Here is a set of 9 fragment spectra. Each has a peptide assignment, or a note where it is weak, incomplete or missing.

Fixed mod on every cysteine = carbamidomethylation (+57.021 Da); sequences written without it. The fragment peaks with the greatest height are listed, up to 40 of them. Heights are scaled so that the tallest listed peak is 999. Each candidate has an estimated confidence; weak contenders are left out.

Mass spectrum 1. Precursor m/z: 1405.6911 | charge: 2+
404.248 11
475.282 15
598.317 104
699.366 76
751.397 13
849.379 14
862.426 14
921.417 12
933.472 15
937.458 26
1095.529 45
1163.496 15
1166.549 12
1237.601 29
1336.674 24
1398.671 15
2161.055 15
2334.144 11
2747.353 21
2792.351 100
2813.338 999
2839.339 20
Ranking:
* QGIGLSTSSDSEM[+15.9949]ITQLLAYTPPQEK (prob. 60%)
Measured neutral mass: 2809.368 Da
Annotation:
404.248 11 unknown
475.282 15 unknown
598.317 104 y(5)
699.366 76 y(6)
751.397 13 unknown
849.379 14 unknown
862.426 14 y(7)
921.417 12 unknown
933.472 15 y(8)
937.458 26 unknown
1095.529 45 unknown
1163.496 15 unknown
1166.549 12 unknown
1237.601 29 unknown
1336.674 24 unknown
1398.671 15 unknown
2161.055 15 unknown
2334.144 11 unknown
2747.353 21 unknown
2792.351 100 unknown
2813.338 999 unknown
2839.339 20 unknown

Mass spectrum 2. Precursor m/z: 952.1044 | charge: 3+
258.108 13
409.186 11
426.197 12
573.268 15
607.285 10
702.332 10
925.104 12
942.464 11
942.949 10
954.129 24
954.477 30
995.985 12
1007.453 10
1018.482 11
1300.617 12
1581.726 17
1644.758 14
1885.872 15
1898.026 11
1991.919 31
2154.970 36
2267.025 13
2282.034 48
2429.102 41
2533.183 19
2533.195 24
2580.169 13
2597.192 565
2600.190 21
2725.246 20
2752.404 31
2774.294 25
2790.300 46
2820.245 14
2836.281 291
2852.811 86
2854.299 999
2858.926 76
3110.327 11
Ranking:
* EQPAFQYSSHVSLQASSGHM[+15.9949]WGTFR (prob. 60%)
Measured neutral mass: 2853.291 Da
Annotation:
258.108 13 b(2)
409.186 11 unknown
426.197 12 b(4)
573.268 15 b(5)
607.285 10 internal-PAFQY
702.332 10 unknown
925.104 12 unknown
942.464 11 unknown
942.949 10 unknown
954.129 24 unknown
954.477 30 unknown
995.985 12 unknown
1007.453 10 y(8)
1018.482 11 unknown
1300.617 12 unknown
1581.726 17 unknown
1644.758 14 unknown
1885.872 15 y(17)-H2O
1898.026 11 unknown
1991.919 31 unknown
2154.970 36 unknown
2267.025 13 unknown
2282.034 48 y(20)
2429.102 41 y(21)
2533.183 19 unknown
2533.195 24 y(23)-CH4SO
2580.169 13 y(23)-NH3
2597.192 565 y(23)
2600.190 21 unknown
2725.246 20 y(24)
2752.404 31 unknown
2774.294 25 unknown
2790.300 46 unknown
2820.245 14 unknown
2836.281 291 unknown
2852.811 86 unknown
2854.299 999 precursor
2858.926 76 unknown
3110.327 11 unknown

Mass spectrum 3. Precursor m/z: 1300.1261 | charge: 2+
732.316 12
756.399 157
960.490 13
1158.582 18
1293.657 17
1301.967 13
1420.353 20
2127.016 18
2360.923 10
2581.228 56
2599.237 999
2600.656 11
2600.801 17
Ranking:
* NSSLAEFVQSLSQTM[+15.9949]GFPQDQIR (prob. 60%)
Measured neutral mass: 2598.238 Da
Annotation:
732.316 12 b(7)-NH3
756.399 157 y(6)
960.490 13 y(8)
1158.582 18 b(11)-H2O
1293.657 17 unknown
1301.967 13 unknown
1420.353 20 unknown
2127.016 18 y(18)
2360.923 10 unknown
2581.228 56 unknown
2599.237 999 precursor
2600.656 11 unknown
2600.801 17 unknown

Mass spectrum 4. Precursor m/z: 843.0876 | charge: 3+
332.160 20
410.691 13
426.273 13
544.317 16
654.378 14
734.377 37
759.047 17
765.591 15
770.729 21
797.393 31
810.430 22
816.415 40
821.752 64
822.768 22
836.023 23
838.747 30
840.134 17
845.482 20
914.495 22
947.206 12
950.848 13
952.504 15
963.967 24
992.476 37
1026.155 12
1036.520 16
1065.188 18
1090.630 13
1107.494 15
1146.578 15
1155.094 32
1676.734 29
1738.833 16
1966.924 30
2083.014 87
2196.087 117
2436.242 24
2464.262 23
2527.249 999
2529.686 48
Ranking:
* M[+15.9949]ALLVQELLHHQWDAADDIHR (prob. 90%)
PTMs: oxidation on M1
Backbone bonds with an ion: 6 of 20
Measured neutral mass: 2526.241 Da
Annotation:
332.160 20 b(3)
410.691 13 unknown
426.273 13 unknown
544.317 16 b(5)
654.378 14 unknown
734.377 37 unknown
759.047 17 unknown
765.591 15 unknown
770.729 21 unknown
797.393 31 y(7)
810.430 22 unknown
816.415 40 unknown
821.752 64 precursor-CH4SO+++
822.768 22 unknown
836.023 23 unknown
838.747 30 unknown
840.134 17 unknown
845.482 20 unknown
914.495 22 b(8)
947.206 12 unknown
950.848 13 unknown
952.504 15 unknown
963.967 24 unknown
992.476 37 y(16)++
1026.155 12 unknown
1036.520 16 unknown
1065.188 18 unknown
1090.630 13 unknown
1107.494 15 unknown
1146.578 15 y(19)-NH3++
1155.094 32 y(19)++
1676.734 29 unknown
1738.833 16 unknown
1966.924 30 y(16)-NH3
2083.014 87 y(17)
2196.087 117 y(18)
2436.242 24 unknown
2464.262 23 unknown
2527.249 999 precursor
2529.686 48 unknown

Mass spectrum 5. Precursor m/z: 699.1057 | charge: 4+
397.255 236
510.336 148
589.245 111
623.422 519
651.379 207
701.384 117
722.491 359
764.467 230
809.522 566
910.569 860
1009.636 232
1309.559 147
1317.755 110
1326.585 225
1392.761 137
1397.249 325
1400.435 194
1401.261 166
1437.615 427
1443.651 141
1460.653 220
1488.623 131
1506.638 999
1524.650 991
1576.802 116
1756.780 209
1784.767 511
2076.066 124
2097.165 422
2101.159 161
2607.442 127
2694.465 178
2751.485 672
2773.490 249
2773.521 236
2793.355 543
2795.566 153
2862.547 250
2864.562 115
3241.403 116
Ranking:
* M[+15.9949]PWQNVEHVGDQSPYVTSVILHIK (prob. 90%)
PTMs: oxidation on M1
Backbone bonds with an ion: 10 of 23
Measured neutral mass: 2792.394 Da
Annotation:
397.255 236 y(3)
510.336 148 y(4)
589.245 111 unknown
623.422 519 y(5)
651.379 207 unknown
701.384 117 unknown
722.491 359 y(6)
764.467 230 unknown
809.522 566 y(7)
910.569 860 y(8)
1009.636 232 y(9)
1309.559 147 b(11)
1317.755 110 unknown
1326.585 225 unknown
1392.761 137 unknown
1397.249 325 unknown
1400.435 194 unknown
1401.261 166 unknown
1437.615 427 b(12)
1443.651 141 unknown
1460.653 220 b(13)-CH4SO
1488.623 131 unknown
1506.638 999 b(13)-H2O
1524.650 991 b(13)
1576.802 116 unknown
1756.780 209 a(15)
1784.767 511 b(15)
2076.066 124 unknown
2097.165 422 unknown
2101.159 161 unknown
2607.442 127 unknown
2694.465 178 unknown
2751.485 672 unknown
2773.490 249 unknown
2773.521 236 unknown
2793.355 543 unknown
2795.566 153 unknown
2862.547 250 unknown
2864.562 115 unknown
3241.403 116 unknown

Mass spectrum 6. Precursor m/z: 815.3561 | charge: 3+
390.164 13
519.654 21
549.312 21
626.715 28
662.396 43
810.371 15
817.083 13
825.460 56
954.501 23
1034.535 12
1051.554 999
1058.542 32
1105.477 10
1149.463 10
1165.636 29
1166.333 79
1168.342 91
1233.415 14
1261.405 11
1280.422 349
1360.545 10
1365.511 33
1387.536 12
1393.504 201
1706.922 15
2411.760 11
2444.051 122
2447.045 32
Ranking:
* CNHCDRCFSRSDHLALHMK (prob. 60%)
Measured neutral mass: 2443.046 Da
Annotation:
390.164 13 unknown
519.654 21 unknown
549.312 21 unknown
626.715 28 unknown
662.396 43 unknown
810.371 15 unknown
817.083 13 unknown
825.460 56 unknown
954.501 23 unknown
1034.535 12 unknown
1051.554 999 y(9)
1058.542 32 unknown
1105.477 10 unknown
1149.463 10 b(18)++
1165.636 29 unknown
1166.333 79 unknown
1168.342 91 unknown
1233.415 14 unknown
1261.405 11 unknown
1280.422 349 unknown
1360.545 10 unknown
1365.511 33 unknown
1387.536 12 unknown
1393.504 201 b(10)
1706.922 15 unknown
2411.760 11 unknown
2444.051 122 precursor
2447.045 32 unknown

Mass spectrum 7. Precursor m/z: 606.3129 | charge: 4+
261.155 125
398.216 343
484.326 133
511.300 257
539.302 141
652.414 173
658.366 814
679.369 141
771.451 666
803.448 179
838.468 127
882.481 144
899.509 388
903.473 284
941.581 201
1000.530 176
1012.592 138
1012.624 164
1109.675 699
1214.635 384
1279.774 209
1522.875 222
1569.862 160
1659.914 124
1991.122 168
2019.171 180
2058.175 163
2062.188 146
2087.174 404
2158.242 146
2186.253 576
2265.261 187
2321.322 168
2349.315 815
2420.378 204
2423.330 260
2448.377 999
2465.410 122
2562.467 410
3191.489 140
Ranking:
* TSQEPQDLELPREQPSKGQVR (prob. 60%)
Measured neutral mass: 2421.222 Da
Annotation:
261.155 125 unknown
398.216 343 unknown
484.326 133 unknown
511.300 257 unknown
539.302 141 unknown
652.414 173 unknown
658.366 814 unknown
679.369 141 unknown
771.451 666 y(7)
803.448 179 unknown
838.468 127 unknown
882.481 144 y(8)-NH3
899.509 388 y(8)
903.473 284 unknown
941.581 201 unknown
1000.530 176 unknown
1012.592 138 unknown
1012.624 164 unknown
1109.675 699 unknown
1214.635 384 unknown
1279.774 209 unknown
1522.875 222 unknown
1569.862 160 unknown
1659.914 124 unknown
1991.122 168 unknown
2019.171 180 unknown
2058.175 163 unknown
2062.188 146 unknown
2087.174 404 unknown
2158.242 146 unknown
2186.253 576 unknown
2265.261 187 unknown
2321.322 168 unknown
2349.315 815 unknown
2420.378 204 unknown
2423.330 260 unknown
2448.377 999 unknown
2465.410 122 unknown
2562.467 410 unknown
3191.489 140 unknown

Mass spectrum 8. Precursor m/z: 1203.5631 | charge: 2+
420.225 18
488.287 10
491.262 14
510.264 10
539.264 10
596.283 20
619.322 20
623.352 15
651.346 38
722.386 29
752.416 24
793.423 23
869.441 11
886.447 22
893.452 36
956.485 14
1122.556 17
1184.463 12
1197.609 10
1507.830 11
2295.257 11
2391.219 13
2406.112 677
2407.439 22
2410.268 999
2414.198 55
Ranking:
* YGGFLLAAYDEESEELQAICK (prob. 90%)
PTMs: only the fixed ones
Backbone bonds with an ion: 7 of 20
Measured neutral mass: 2405.112 Da
Annotation:
420.225 18 y(3)
488.287 10 unknown
491.262 14 y(4)
510.264 10 unknown
539.264 10 unknown
596.283 20 unknown
619.322 20 y(5)
623.352 15 a(6)
651.346 38 b(6)
722.386 29 b(7)
752.416 24 unknown
793.423 23 b(8)
869.441 11 unknown
886.447 22 unknown
893.452 36 unknown
956.485 14 b(9)
1122.556 17 unknown
1184.463 12 unknown
1197.609 10 unknown
1507.830 11 unknown
2295.257 11 unknown
2391.219 13 unknown
2406.112 677 precursor
2407.439 22 unknown
2410.268 999 unknown
2414.198 55 unknown

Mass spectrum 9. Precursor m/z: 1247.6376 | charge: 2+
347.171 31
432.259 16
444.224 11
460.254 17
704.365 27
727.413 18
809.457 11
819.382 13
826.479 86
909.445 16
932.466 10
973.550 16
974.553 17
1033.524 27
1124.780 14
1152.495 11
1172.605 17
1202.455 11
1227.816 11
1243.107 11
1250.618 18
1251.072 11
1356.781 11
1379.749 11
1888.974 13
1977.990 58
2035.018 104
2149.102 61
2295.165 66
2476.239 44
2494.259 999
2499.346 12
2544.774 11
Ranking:
* AQFIGPLVFGGM[+15.9949]NLTIDELEWK (prob. 99%)
PTMs: oxidation on M12
Backbone bonds with an ion: 11 of 21
Measured neutral mass: 2493.261 Da
Annotation:
347.171 31 b(3)
432.259 16 a(4)
444.224 11 y(3)-H2O
460.254 17 b(4)
704.365 27 y(5)
727.413 18 b(7)
809.457 11 b(8)-NH3
819.382 13 y(6)
826.479 86 b(8)
909.445 16 unknown
932.466 10 y(7)
973.550 16 b(9)
974.553 17 b(9) iso1
1033.524 27 y(8)
1124.780 14 unknown
1152.495 11 unknown
1172.605 17 unknown
1202.455 11 unknown
1227.816 11 unknown
1243.107 11 unknown
1250.618 18 unknown
1251.072 11 unknown
1356.781 11 unknown
1379.749 11 unknown
1888.974 13 unknown
1977.990 58 y(17)
2035.018 104 y(18)
2149.102 61 unknown
2295.165 66 y(20)
2476.239 44 unknown
2494.259 999 precursor
2499.346 12 unknown
2544.774 11 unknown

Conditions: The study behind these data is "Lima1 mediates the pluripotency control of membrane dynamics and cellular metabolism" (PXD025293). In terms of species, the sample is from Mus musculus. Enzyme used for proteolysis: trypsin. The mass spectrometer used for acquisition was timsTOF Pro. Where isotope peaks gave a fragment's charge, it was converted to its singly charged m/z.